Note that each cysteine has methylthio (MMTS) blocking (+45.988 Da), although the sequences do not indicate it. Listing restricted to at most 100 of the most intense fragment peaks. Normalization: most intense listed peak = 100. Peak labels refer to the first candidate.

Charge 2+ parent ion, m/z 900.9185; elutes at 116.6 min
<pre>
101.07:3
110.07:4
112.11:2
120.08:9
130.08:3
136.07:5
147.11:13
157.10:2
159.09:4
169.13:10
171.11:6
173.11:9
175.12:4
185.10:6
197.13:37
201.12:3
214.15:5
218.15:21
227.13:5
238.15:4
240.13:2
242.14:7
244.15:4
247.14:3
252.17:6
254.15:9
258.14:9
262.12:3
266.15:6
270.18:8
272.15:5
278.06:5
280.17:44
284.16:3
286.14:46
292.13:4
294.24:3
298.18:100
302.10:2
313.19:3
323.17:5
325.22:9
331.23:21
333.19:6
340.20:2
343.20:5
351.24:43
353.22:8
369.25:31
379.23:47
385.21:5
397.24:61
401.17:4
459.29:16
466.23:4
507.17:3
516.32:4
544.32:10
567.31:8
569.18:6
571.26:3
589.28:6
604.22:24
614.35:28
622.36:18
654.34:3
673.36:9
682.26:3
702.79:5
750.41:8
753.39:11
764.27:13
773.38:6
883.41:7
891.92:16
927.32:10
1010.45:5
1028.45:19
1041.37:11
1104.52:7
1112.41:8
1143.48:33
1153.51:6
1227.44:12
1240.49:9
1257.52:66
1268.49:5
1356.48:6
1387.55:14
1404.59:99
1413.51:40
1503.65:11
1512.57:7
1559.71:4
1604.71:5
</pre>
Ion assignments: 147.11: y1 +K, 218.15: y2 +A, 331.23: y3 +L, 459.29: y4 +Q, 622.36: y5 +Y, 750.41: y6 +Q, 1028.45: y8 +EC, 1143.48: y9 +D, 1257.52: y10 +N, 1404.59: y11 +F, 702.79: y11++, 1503.65: y12 +V, 1604.71: y13 +T, 197.13: b2 +[Delta:H(2)C(2)]-LG, 298.18: b3 +T, 397.24: b4 +V, 544.32: b5 +F, 773.38: b7 +ND, 201.12: y2-NH3, 1010.45: y8-H2O, 1240.49: y10-NH3, 1387.55: y11-NH3, 280.17: b3-H2O, 379.23: b4-H2O, 112.11: a1, 169.13: a2, 270.18: a3, 516.32: a5, 891.92: precursor-H2O++, 240.13: int(GTV-H2O), 247.14: int(VF), 258.14: int(GTV), 262.12: int(FN), 278.06: int(CQ), 292.13: int(QY), 313.19: int(QLA), 569.18: int(CQYQ), 101.07: imm Q, 120.08: imm F, 136.07: imm Y
ID: [Delta:H(2)C(2)]-LGTVFNDECQYQLAK - very likely
Precursor error: +0.1 ppm; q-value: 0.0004; Observed mass: 1799.822 Da; Stretches of unproven order: L1-G2, E8-C9

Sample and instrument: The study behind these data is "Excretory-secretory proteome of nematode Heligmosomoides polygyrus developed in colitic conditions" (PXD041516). In terms of species, the sample is from Heligmosomoides polygyrus bakeri. The study compares the excretory-secretory proteins of Heligmosomoides polygyrus bakeri fourth-stage larvae, males and females, that developed in mice with dextran sulphate sodium-induced colitis or in untreated control mice. Larvae were collected six days after infection, cultured by sex, and their secreted proteins identified by LC-MS/MS. Recorded for this sample: material: excretory-secretory products; time: L4 stage (6 days post infection). Digestion of the proteins employed trypsin. These spectra were measured on LTQ Orbitrap Elite.